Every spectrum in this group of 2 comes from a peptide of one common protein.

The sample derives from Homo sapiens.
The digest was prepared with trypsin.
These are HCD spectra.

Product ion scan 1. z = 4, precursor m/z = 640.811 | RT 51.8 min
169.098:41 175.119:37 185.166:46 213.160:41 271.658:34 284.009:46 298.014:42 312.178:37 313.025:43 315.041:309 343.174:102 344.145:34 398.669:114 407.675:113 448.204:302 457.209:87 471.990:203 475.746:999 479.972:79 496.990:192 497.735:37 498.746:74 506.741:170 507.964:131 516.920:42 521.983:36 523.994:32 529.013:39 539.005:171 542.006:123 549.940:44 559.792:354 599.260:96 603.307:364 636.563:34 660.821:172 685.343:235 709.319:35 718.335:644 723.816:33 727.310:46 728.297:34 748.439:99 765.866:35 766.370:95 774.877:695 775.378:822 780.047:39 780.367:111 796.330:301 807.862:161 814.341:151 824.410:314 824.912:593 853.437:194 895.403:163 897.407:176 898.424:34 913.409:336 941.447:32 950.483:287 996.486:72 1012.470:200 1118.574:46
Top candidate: M(ox)PPGAEAGSVVLDDSPAPPAPFEHR - 99%
Identified fragments: [(475.746, "y8^2"), (775.378, "y14^2 iso1"), (774.877, "y14^2"), (718.335, "y13^2"), (824.912, "y15^2 iso1"), (603.307, "y11^2"), (559.792, "y10^2"), (913.409, "b10"), (824.410, "y15^2"), (796.330, "b9-18"), (950.483, "y8"), (685.343, "y5"), (1012.470, "b11"), (853.437, "y7"), (660.821, "y12^2"), (895.403, "b10-18"), (814.341, "b9"), (343.174, "y5^2"), (766.370, "y14-17^2"), (1118.574, "y10"), (185.166, "VL-28 internal"), (727.310, "b8"), (549.940, "y15^3"), (516.920, "y14^3"), (213.160, "VL internal"), (169.098, "PA internal"), (175.119, "y1"), (312.178, "y2"), (765.866, "y14-18^2"), (344.145, "LDD internal")]

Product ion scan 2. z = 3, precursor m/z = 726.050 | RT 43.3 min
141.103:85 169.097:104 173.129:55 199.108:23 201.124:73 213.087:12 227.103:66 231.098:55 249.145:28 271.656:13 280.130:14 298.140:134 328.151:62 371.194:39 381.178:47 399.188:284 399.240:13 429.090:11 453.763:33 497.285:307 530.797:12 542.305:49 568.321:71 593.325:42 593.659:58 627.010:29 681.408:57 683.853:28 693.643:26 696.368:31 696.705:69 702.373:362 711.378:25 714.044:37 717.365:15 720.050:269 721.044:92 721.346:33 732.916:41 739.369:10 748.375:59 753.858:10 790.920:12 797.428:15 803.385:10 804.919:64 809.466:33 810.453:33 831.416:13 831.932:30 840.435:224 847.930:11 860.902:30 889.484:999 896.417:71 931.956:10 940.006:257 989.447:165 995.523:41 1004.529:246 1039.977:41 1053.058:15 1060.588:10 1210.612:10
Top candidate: APETPSENLRTGLELAPAPGR - 99%
Identified fragments: [(889.484, "y17^2"), (702.373, "y20^3"), (497.285, "y5"), (399.188, "b4"), (720.050, "p-18^3"), (940.006, "y18^2"), (1004.529, "y19^2"), (840.435, "b16^2"), (298.140, "b3"), (169.097, "b2"), (141.103, "a2"), (568.321, "y6"), (227.103, "PE internal"), (804.919, "b15^2"), (328.151, "PET internal"), (748.375, "b14^2"), (681.408, "y7"), (231.098, "ET internal"), (381.178, "b4-18"), (732.916, "y14^2"), (995.523, "y19-18^2"), (371.194, "a4"), (810.453, "y8"), (627.010, "y18^3"), (249.145, "y5^2"), (683.853, "b13^2"), (199.108, "TP internal"), (1053.058, "y20^2"), (280.130, "b3-18"), (213.087, "ET-18 internal"), (739.369, "b14-18^2")]

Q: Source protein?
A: Myosin light chain kinase 3 (MYLK3, Q32MK0).

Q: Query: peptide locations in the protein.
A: APETPSENLRTGLELAPAPGR (250-270), MPPGAEAGSVVLDDSPAPPAPFEHR (476-500).

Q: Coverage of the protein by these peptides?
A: The peptides include 46 of the 819 residues of the protein (6%).